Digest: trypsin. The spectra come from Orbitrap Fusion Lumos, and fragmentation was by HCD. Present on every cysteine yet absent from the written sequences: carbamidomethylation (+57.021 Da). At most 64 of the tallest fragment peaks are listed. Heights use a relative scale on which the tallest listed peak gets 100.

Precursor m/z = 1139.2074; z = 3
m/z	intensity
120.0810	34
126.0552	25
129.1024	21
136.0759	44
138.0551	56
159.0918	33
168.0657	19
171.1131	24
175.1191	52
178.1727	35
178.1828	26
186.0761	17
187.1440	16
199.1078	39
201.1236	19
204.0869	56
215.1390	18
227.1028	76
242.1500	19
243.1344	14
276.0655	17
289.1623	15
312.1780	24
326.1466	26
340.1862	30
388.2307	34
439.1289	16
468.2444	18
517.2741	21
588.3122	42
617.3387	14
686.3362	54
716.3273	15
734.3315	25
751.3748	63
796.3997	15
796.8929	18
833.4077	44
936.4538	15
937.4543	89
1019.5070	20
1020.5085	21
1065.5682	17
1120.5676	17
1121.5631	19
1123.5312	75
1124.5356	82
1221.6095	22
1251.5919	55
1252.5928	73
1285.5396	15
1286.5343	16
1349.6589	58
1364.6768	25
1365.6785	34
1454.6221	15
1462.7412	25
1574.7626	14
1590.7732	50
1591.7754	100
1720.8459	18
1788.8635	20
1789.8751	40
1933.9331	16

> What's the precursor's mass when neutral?
3414.600 Da [(m/z − 1.00728) × 3].

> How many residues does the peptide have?
29 amino acid residues.

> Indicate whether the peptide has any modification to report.
No modification to report.

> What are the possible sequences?
#1 LTGDAFELYCDVVGSPTPEIQWWYAEVNR - secure, 99%

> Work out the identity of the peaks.
937.4543 y7, 1124.5356 y8 iso1, 1123.5312 y8, 1252.5928 y9 iso1, 751.3748 y6, 1251.5919 y9, 175.1191 y1, 1590.7732 y12, 136.0759 Y immonium, 588.3122 y5, 1789.8751 y14 iso1, 120.0810 F immonium, 1365.6785 y10 iso1, 388.2307 y3, 159.0918 W immonium, 340.1862 int(PEI), 734.3315 b7, 1364.6768 y10, 517.2741 y4, 1788.8635 y14, 468.2444 int(PEIQ), 215.1390 b2, 1286.5343 b11 iso1, 187.1440 a2, 439.1289 int(YCD), 716.3273 b7-H2O, 289.1623 y2, 1285.5396 b11

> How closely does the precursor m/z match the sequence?
Computed m/z 1139.2028, giving +4.0 ppm error.

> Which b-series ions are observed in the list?
b2, b7 and b11.

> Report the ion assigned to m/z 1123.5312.
Peak at m/z 1123.5312, assigned y8: the last 8 residues (WWYAEVNR), charge 1+.